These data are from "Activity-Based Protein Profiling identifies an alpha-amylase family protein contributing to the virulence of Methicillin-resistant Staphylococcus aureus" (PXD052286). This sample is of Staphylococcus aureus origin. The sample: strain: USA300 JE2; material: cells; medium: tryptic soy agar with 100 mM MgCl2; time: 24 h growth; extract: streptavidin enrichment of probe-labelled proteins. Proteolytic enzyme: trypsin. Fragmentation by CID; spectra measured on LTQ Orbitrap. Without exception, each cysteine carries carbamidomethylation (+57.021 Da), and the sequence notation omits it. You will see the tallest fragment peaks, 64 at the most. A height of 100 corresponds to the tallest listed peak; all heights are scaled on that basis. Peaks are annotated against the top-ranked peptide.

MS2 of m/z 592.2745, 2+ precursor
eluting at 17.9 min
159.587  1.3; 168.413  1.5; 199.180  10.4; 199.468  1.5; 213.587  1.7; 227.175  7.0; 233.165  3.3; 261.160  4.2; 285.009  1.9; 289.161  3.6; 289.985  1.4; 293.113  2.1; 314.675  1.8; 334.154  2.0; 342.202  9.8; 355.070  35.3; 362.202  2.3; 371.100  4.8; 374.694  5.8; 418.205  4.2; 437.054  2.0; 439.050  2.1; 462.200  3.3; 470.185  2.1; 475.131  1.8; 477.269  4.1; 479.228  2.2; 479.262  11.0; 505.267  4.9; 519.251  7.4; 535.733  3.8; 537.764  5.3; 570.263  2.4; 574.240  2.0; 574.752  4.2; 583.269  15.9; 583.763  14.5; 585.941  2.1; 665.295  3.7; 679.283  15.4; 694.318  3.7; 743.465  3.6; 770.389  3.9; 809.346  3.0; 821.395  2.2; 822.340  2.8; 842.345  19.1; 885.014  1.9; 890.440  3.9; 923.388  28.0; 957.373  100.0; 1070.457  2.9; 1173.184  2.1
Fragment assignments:
289.161	y2
418.205	y3
519.251	y4
679.283	y5
842.345	y6
957.373	y7
1070.457	y8
535.733	y8(2+)
227.175	b2
342.202	b3
505.267	b4
665.295	b5
470.185	y7-H2O(2+)
199.180	a2
477.269	a4
583.269	prec-H2O(2+)
583.763	prec-NH3(2+)
Likeliest peptide: IIDYCTENR (very strong)
Formula: C49H78N14O18S
Error: +0.4 ppm
Share of listed intensity explained: 58%
Bonds covered: 7 of 8
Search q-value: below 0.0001
Source protein: Acetyl-coenzyme A carboxylase carboxyl transferase subunit beta (accD, Q99TG2)
Measured neutral mass: 1182.534 Da